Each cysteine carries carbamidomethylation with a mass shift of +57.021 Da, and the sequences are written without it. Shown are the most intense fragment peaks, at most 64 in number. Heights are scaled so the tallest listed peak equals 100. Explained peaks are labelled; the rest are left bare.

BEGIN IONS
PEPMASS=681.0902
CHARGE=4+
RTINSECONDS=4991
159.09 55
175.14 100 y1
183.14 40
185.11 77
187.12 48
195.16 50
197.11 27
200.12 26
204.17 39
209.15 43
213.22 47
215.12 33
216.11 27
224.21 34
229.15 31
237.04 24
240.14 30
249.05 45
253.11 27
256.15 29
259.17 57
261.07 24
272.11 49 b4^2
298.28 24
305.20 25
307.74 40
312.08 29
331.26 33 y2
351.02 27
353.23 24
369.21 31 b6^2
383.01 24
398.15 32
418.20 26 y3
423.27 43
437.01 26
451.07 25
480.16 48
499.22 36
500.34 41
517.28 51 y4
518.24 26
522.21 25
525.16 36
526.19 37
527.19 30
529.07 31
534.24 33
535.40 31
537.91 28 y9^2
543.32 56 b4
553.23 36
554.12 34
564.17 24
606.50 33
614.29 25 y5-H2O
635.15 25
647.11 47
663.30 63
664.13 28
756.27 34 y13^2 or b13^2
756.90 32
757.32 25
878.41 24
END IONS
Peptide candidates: {"(carb)-KLEEHGMTQLGENHDITLDVSRR": "highly likely"}
Mods: carbamylation on the N-terminus; Calculated monoisotopic mass: 2720.3300 Da; Precursor mass error: +0.6 ppm; Bonds covered: 7 of 22; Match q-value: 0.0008

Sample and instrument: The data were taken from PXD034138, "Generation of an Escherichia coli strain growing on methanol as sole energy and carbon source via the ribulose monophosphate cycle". The sample analysed here came from Escherichia coli. Sample details: material: cells. Digested with trypsin. For these measurements the instrument was Orbitrap Fusion Lumos. Low-resolution MS/MS; allow 0.5 m/z on fragment masses.